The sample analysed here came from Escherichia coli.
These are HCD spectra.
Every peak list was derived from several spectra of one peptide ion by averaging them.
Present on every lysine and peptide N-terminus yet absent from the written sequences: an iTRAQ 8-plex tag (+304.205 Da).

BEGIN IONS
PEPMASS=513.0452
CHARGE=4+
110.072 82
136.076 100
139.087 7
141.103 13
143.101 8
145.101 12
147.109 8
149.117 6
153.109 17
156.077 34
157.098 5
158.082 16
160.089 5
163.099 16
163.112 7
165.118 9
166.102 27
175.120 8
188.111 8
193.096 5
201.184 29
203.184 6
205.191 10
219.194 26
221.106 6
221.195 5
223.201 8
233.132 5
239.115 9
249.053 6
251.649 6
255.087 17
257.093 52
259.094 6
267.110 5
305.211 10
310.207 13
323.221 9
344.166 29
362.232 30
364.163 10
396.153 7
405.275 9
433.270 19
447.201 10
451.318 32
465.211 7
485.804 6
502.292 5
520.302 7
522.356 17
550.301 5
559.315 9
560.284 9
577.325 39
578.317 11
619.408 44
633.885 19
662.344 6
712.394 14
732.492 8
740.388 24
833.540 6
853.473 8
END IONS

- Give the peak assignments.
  [(451.318, "y1"), (522.356, "y2"), (619.408, "y3"), (310.207, "y3 2+"), (732.492, "y4"), (833.540, "y5"), (485.804, "y6 2+"), (362.232, "b1"), (433.270, "b2"), (520.302, "b3"), (577.325, "b4"), (740.388, "b5"), (853.473, "b6"), (502.292, "b3-H2O"), (559.315, "b4-H2O"), (405.275, "a2"), (712.394, "a5"), (221.106, "internal HT-H2O"), (239.115, "internal HT"), (267.110, "internal EH"), (364.163, "internal PEH"), (465.211, "internal PEHT"), (110.072, "immonium H"), (136.076, "immonium Y"), (305.211, "cleaved tag")]

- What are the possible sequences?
  GASGYLPEHTLPAK
Probability: 0.99

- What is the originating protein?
  Glycerophosphodiester phosphodiesterase, periplasmic (glpQ, P09394), residues 38 to 51.

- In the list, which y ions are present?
  y1, y2, y3, y4, y5 and y6.

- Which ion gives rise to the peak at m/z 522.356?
  Peak m/z 522.356 -> y2: the last 2 residues (AK), charge 1+.